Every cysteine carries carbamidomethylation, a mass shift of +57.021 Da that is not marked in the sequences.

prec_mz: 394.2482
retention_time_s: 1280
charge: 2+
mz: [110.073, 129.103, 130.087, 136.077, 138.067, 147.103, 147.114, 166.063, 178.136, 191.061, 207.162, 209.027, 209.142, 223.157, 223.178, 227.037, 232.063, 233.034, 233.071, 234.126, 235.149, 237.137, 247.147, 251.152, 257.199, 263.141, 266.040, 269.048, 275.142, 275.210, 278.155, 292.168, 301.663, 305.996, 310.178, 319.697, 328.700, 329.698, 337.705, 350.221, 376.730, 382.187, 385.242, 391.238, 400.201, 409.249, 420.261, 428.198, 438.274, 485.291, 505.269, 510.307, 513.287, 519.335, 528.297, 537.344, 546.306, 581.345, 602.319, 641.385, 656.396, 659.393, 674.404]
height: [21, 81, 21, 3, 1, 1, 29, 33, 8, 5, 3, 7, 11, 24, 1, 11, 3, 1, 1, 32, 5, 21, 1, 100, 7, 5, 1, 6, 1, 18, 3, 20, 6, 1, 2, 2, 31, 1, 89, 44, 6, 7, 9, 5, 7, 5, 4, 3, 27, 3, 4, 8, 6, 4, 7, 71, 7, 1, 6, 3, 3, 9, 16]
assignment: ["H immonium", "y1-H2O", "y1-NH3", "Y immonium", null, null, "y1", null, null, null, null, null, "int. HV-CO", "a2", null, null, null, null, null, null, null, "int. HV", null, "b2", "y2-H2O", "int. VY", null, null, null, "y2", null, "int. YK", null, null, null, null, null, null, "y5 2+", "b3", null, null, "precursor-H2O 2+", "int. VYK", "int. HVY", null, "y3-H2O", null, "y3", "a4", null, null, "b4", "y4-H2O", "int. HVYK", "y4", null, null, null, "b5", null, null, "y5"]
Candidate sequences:
1. LHVYKK | medium
2. IHVYKK | very low
The I/L forms fit the peaks equally well.

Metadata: Material from Homo sapiens was analysed. The digestion used trypsin. The method of fragmentation was HCD.